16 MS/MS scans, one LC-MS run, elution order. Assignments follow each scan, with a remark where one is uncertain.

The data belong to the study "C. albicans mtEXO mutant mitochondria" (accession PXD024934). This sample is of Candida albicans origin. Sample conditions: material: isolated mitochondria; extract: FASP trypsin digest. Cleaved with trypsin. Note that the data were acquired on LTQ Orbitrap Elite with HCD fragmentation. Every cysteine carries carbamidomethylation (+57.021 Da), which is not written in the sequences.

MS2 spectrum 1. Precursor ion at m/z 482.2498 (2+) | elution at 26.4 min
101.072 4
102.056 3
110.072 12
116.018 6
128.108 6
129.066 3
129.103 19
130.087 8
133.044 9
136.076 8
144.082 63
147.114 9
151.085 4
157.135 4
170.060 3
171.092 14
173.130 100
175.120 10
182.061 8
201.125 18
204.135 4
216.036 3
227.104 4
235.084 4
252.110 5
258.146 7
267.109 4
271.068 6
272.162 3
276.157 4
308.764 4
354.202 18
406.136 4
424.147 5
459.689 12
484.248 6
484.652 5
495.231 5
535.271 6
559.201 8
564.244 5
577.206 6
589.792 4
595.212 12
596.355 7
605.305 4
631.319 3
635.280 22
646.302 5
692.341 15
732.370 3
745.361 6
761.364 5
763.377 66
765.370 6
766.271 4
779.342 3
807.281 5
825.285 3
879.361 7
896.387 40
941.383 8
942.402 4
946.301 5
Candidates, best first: {"SIASIHEGK with a sodium ion in place of a proton (+21.982 Da); the site is not settled": 0.90}
Protein's organism: Candida albicans
Annotation:
mz,ion
147.114,y1+ +K
204.135,y2+ +G
605.305,y5+ +IHE(+21.98)
692.341,y6+ +S
763.377,y7+ +A
201.125,b2+ +SI
272.162,b3+ +A
129.103,y1-H2O+
130.087,y1-NH3+
745.361,y7-H2O+
173.130,a2+
110.072,H immonium

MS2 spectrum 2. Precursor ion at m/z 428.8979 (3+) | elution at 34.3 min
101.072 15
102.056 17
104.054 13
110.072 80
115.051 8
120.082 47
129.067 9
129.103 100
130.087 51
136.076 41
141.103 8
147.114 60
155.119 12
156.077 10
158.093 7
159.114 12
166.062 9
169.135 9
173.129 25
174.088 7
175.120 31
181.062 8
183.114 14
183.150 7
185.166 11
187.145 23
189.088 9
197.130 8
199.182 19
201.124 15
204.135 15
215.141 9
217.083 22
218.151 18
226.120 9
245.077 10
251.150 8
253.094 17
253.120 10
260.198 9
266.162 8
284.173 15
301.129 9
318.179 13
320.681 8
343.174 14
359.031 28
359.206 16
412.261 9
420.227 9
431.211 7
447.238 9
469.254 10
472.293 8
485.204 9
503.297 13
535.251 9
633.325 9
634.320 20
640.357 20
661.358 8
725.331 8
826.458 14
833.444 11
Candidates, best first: {"LSEQSVHQSLR as its M+1 isotope": 0.99}
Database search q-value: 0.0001; Protein's organism: Candida albicans
Annotation:
mz,ion
175.120,y1+ +R
503.297,y4+ +QSL
640.357,y5+ +H
320.681,y5++
826.458,y7+ +SV
201.124,b2+ +LS
158.093,y1-NH3+
469.254,y8-NH3++
183.114,b2-H2O+
173.129,a2+
101.072,Q immonium
102.056,E immonium
110.072,H immonium

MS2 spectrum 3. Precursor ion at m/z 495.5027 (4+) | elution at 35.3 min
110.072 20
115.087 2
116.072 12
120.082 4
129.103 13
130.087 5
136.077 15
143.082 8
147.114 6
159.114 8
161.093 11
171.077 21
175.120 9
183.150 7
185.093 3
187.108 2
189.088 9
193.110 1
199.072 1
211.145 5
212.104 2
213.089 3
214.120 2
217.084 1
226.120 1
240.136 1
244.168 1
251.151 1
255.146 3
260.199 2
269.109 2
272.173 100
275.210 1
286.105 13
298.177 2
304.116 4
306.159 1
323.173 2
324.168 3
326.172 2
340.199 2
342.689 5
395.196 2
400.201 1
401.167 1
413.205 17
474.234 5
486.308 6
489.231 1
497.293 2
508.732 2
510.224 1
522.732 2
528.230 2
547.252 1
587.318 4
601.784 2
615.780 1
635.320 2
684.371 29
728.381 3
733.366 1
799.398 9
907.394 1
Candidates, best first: {"SVHMFPHEGAHYVPNKK as its M+1 isotope": 0.90}
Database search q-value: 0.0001; Protein's organism: Candida albicans
Annotation:
mz,ion
147.114,y1+ +K
275.210,y2+ +K
486.308,y4+ +PN
187.108,b2+ +SV
324.168,b3+ +H
547.252,b10++
615.780,b11++ +H
129.103,y1-H2O+
130.087,y1-NH3+
306.159,b3-H2O+
159.114,a2+
110.072,H immonium
120.082,F immonium
136.077,Y immonium

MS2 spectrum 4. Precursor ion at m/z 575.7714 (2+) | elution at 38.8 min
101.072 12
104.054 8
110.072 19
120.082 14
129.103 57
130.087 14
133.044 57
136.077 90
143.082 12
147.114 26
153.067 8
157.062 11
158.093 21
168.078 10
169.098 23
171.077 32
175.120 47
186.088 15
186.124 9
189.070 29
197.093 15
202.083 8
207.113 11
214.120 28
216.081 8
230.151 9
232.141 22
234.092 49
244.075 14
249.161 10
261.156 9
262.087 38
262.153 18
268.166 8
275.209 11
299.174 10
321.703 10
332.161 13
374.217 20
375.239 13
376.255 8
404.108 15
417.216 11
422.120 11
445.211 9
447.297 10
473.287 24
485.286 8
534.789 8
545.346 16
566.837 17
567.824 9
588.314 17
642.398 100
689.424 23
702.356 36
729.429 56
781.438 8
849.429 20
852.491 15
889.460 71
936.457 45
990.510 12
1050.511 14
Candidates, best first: {"CTCSPGLISR": 0.99}
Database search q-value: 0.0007; Protein's organism: Candida albicans
Annotation:
mz,ion
175.120,y1+ +R
262.153,y2+ +S
375.239,y3+ +I
545.346,y5+ +GL
642.398,y6+ +P
321.703,y6++
729.429,y7+ +S
889.460,y8+ +C
990.510,y9+ +T
262.087,b2+ +CT
422.120,b3+ +C
158.093,y1-NH3+
244.075,b2-H2O+
404.108,b3-H2O+
133.044,a1+
234.092,a2+
268.166,int PGL

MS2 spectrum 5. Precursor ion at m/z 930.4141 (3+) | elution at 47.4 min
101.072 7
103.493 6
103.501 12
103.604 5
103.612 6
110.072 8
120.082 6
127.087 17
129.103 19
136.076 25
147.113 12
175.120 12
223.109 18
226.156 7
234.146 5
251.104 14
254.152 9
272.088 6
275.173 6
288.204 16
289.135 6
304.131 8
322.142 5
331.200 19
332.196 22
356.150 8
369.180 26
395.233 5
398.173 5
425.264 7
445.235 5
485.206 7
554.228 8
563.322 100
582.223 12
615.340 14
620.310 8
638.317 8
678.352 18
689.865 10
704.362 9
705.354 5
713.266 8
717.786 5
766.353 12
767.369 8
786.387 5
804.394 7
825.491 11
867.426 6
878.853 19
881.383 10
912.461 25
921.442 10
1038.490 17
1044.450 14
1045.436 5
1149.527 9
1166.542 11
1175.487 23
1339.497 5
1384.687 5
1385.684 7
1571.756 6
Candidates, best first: {"SYEPSHNQGYSDSAVQGNYSTANPSK as its M+1 isotope": 0.85}
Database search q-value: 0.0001; Protein's organism: Candida albicans
Annotation:
mz,ion
147.113,y1+ +K
234.146,y2+ +S
331.200,y3+ +P
704.362,y7+
867.426,y8+ +Y
1038.490,y10+ +GN
1166.542,y11+ +Q
251.104,b2+ +SY
129.103,y1-H2O+
1149.527,y11-NH3+
717.786,b13-H2O++
223.109,a2+
101.072,Q immonium
110.072,H immonium
136.076,Y immonium

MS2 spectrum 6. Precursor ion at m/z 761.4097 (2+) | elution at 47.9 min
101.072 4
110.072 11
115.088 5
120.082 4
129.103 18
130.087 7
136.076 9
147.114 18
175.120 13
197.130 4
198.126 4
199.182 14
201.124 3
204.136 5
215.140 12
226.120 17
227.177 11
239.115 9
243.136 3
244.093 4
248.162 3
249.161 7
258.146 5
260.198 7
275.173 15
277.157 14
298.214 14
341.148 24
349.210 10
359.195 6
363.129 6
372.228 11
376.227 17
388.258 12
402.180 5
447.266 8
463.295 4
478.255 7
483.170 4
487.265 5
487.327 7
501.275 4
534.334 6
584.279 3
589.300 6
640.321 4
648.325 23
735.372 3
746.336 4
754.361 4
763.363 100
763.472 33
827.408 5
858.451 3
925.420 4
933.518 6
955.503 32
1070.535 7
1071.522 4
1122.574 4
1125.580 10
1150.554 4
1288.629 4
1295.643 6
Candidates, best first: {"LLPQDPPAQPAPQK with a sodium ion in place of a proton (+21.982 Da); the site is not settled": 0.40}
Annotation:
mz,ion
147.114,y1+ +K
275.173,y2+ +Q
372.228,y3+ +P
933.518,y9+
1070.535,y10+ +D(+21.98)
1295.643,y12+ +PQ
648.325,y12++
227.177,b2+ +LL
589.300,b5+ +PQD(+21.98)
129.103,y1-H2O+
130.087,y1-NH3+
258.146,y2-NH3+
199.182,a2+
101.072,Q immonium

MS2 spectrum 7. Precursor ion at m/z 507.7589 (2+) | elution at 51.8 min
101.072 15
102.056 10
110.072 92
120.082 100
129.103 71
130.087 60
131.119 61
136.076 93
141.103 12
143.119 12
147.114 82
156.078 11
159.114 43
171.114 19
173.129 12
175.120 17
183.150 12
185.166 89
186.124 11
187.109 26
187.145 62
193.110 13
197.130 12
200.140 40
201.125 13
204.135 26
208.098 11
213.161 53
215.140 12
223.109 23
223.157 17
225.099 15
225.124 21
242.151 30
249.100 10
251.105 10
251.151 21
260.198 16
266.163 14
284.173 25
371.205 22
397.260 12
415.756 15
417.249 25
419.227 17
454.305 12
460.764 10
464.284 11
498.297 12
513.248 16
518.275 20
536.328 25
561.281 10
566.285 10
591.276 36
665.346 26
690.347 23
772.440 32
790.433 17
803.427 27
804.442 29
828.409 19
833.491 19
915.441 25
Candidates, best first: {"VSYFFSHK": 0.99}
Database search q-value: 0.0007; Protein's organism: Candida albicans
Annotation:
mz,ion
147.114,y1+ +K
284.173,y2+ +H
371.205,y3+ +S
518.275,y4+ +F
665.346,y5+ +F
828.409,y6+ +Y
915.441,y7+ +S
187.109,b2+ +VS
129.103,y1-H2O+
130.087,y1-NH3+
266.163,y2-H2O+
159.114,a2+
110.072,H immonium
120.082,F immonium
136.076,Y immonium

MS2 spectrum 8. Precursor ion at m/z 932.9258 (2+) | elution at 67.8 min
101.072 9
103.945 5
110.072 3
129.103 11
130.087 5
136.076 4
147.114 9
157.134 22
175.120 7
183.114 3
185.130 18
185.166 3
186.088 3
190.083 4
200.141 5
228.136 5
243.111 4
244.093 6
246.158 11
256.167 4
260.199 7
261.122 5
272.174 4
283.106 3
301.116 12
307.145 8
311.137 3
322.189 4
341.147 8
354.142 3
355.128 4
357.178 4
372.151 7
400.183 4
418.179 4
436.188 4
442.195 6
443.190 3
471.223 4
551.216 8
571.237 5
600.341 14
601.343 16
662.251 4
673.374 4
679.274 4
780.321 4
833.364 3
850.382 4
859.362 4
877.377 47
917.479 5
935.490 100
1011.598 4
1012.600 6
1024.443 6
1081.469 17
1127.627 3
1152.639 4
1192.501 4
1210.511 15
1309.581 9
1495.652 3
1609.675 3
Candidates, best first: {"AIAN(+0.98)GQVEGFPTQDECK": 0.75, "AIANGQ(+0.98)VEGFPTQDECK": 0.25}
The doubt is over which residue is modified.
Protein's organism: Candida albicans
Annotation, taking the likeliest candidate:
mz,ion
147.114,y1+ +K
307.145,y2+ +C
436.188,y3+ +E
551.216,y4+ +D
679.274,y5+ +Q
780.321,y6+ +T
877.377,y7+ +P
1024.443,y8+ +F
1081.469,y9+ +G
1210.511,y10+ +E
1309.581,y11+ +V
1609.675,y14+ +N(+0.98)GQ
185.130,b2+ +AI
256.167,b3+ +A
129.103,y1-H2O+
130.087,y1-NH3+
418.179,y3-H2O+
662.251,y5-NH3+
859.362,y7-H2O+
1192.501,y10-H2O+
157.134,a2+
244.093,int AN(+0.98)G
301.116,int N(+0.98)GQ
357.178,int QVE
372.151,int AN(+0.98)GQ
400.183,int N(+0.98)GQV
442.195,int PTQD
571.237,int PTQDE
101.072,Q immonium

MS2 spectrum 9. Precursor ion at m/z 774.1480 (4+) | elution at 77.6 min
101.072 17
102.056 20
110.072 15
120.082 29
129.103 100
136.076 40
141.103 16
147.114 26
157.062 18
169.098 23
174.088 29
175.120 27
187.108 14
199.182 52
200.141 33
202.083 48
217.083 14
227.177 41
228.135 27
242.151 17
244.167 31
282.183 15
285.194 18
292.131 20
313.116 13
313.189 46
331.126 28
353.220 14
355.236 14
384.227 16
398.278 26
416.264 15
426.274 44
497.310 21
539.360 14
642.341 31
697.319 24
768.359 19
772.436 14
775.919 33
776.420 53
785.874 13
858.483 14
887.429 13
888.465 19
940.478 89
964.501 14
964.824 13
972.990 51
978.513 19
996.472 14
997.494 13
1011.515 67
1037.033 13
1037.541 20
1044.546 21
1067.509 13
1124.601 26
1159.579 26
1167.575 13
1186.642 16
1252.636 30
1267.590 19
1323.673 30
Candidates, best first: {"NSEVYQSVIKPSSSEGLKDGESLNLQQR as its M+1 isotope": 0.90}
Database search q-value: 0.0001; Protein's organism: Candida albicans
Annotation:
mz,ion
175.120,y1+ +R
858.483,y7+
1044.546,y9+ +GE
1159.579,y10+ +D
972.990,y18++
1037.033,y19++ +K
1186.642,y22++ +SVI
888.465,y24+++ +YQ
964.501,y26+++ +EV
202.083,b2+ +NS
331.126,b3+ +E
1323.673,y24-NH3++
313.116,b3-H2O+
174.088,a2+
313.189,int KPS
426.274,int IKPS
101.072,Q immonium
102.056,E immonium
136.076,Y immonium
1037.541,y19++ iso1

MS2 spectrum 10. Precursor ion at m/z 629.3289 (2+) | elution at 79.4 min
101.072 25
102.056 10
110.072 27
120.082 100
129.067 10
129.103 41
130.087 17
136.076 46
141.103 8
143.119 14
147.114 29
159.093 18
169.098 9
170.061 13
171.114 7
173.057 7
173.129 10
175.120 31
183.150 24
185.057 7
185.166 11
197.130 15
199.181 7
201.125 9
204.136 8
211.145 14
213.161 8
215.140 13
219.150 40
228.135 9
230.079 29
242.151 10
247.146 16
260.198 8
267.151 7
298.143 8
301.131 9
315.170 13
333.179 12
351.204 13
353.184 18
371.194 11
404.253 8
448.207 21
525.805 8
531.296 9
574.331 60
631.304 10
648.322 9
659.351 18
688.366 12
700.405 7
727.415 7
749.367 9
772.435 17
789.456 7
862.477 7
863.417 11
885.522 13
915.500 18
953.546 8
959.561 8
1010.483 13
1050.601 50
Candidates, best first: {"N(+0.98)GGIGGLGGDLQAK": 0.80}
Annotation:
mz,ion
147.114,y1+ +K
688.366,y7+
915.500,y10+ +GGL
173.057,b2+ +N(+0.98)G
230.079,b3+ +G
129.103,y1-H2O+
130.087,y1-NH3+
201.125,y2-NH3+
101.072,Q immonium

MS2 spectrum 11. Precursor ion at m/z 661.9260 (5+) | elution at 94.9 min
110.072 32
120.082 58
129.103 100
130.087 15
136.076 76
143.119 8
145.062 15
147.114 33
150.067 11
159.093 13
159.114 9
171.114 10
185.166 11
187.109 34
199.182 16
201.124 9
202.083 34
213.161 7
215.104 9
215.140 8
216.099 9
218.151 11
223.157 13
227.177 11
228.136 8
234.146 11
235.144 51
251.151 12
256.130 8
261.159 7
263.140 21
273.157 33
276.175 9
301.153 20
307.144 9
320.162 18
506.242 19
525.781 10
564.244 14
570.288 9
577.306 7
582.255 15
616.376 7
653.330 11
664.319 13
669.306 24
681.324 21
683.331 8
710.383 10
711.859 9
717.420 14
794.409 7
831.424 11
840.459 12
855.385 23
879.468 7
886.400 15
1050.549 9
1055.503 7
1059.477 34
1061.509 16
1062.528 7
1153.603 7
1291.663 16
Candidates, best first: {"HIDESVITNSVATDKDVDGFDHYNVGQLSK as its M+2 isotope": 0.25, "HIDESVITNSVATDKDVDGFDHYN(+0.98)VGQLSK as its M+1 isotope": 0.25, "HIDESVITNSVATDKDVDGFDHYNVGQ(+0.98)LSK as its M+1 isotope": 0.05}
Deamidation and a 13C precursor both add about 1 Da.
Annotation, taking the likeliest candidate:
mz,ion
147.114,y1+ +K
234.146,y2+ +S
251.151,b2+ +HI
582.255,b5+ +DES
681.324,b6+ +V
794.409,b7+ +I
129.103,y1-H2O+
130.087,y1-NH3+
564.244,b5-H2O+
223.157,a2+
653.330,a6+
301.153,int NSV
110.072,H immonium
120.082,F immonium
136.076,Y immonium

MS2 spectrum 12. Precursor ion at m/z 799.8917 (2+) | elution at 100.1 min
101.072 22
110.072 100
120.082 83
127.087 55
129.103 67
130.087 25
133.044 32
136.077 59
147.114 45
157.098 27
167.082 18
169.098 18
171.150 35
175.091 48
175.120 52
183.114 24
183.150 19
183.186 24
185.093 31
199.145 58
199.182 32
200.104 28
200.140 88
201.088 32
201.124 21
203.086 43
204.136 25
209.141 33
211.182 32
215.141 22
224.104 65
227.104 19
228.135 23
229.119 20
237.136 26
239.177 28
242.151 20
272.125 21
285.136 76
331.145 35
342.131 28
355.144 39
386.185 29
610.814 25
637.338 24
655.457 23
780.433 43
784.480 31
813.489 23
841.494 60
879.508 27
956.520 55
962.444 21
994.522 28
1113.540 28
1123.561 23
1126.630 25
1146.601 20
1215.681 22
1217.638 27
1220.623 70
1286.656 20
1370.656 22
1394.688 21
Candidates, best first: not identified

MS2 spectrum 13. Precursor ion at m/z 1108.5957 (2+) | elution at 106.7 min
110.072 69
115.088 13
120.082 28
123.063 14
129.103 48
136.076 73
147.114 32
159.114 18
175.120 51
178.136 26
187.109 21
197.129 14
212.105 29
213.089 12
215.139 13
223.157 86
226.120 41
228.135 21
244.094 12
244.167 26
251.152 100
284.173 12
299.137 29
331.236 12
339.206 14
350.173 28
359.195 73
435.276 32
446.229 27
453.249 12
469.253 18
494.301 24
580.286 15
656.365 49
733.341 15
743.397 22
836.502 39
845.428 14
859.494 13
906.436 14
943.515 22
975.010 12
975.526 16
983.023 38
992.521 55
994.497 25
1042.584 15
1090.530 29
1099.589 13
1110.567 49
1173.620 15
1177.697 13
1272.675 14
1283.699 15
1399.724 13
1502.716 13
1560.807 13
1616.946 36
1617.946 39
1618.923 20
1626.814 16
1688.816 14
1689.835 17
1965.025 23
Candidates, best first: {"HLPQLNNDQIVSLSPLSPDK as its M+1 isotope": 0.99}
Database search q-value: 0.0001; Protein's organism: Candida albicans
Annotation:
mz,ion
147.114,y1+ +K
359.195,y3+ +PD
446.229,y4+ +S
656.365,y6+ +PL
743.397,y7+ +S
943.515,y9+ +SL
1042.584,y10+ +V
1965.025,y18+
983.023,y18++
251.152,b2+ +HL
1272.675,b11+
129.103,y1-H2O+
223.157,a2+
1099.589,precursor-NH3++
339.206,int LPQ
453.249,int PQLN
110.072,H immonium

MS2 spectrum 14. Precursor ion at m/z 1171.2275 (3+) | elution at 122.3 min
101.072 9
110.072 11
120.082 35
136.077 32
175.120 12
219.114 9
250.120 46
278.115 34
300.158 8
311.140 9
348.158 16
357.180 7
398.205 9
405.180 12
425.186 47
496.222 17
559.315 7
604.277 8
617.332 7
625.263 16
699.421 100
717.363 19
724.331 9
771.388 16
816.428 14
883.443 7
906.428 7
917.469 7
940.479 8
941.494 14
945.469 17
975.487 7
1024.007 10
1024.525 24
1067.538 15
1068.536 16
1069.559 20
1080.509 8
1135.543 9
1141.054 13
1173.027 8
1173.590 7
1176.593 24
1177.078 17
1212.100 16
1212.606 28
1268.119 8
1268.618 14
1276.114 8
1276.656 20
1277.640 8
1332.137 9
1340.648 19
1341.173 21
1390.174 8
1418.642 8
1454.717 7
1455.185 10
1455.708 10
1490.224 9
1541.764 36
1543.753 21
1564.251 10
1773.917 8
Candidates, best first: {"DDENIDDSPRQLSQNTSATSRNTSGTSTSTVVK": 0.30}
Annotation:
mz,ion
1067.538,y11+
1454.717,y28-NH3++
101.072,Q immonium
1068.536,y11+ iso1

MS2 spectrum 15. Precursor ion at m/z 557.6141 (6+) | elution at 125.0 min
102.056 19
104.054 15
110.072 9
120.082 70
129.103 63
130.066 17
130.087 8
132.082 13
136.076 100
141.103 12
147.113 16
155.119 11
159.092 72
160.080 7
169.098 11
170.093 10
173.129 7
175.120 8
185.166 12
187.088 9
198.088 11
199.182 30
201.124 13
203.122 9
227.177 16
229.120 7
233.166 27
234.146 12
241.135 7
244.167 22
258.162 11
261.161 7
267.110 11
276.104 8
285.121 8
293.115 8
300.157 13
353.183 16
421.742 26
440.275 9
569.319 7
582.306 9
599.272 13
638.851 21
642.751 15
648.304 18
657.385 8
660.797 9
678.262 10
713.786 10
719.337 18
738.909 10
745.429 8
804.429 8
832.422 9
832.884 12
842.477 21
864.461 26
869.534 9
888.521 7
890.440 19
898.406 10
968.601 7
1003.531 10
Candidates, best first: no reliable match

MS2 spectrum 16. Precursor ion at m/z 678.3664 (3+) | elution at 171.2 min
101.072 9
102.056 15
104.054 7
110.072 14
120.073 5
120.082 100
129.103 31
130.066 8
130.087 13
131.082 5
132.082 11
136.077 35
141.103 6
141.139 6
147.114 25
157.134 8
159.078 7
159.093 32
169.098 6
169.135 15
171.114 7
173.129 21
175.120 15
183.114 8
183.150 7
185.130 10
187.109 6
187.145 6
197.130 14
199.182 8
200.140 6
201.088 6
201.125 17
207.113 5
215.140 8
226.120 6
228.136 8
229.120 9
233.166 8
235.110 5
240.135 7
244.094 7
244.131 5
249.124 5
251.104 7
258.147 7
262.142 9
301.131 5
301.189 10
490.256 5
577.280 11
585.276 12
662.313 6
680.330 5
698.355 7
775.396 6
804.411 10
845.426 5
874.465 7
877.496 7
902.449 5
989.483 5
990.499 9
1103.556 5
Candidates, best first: {"SGLSAVTLAEIWNLSDIDK as its M+1 isotope": 0.90}
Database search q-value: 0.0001; Protein's organism: Candida albicans
Annotation:
mz,ion
147.114,y1+ +K
262.142,y2+ +D
490.256,y4+ +DI
577.280,y5+ +S
804.411,y7+ +NL
990.499,y8+ +W
258.147,b3+ +SGL
129.103,y1-H2O+
130.087,y1-NH3+
244.131,y2-H2O+
240.135,b3-H2O+
102.056,E immonium
159.093,W immonium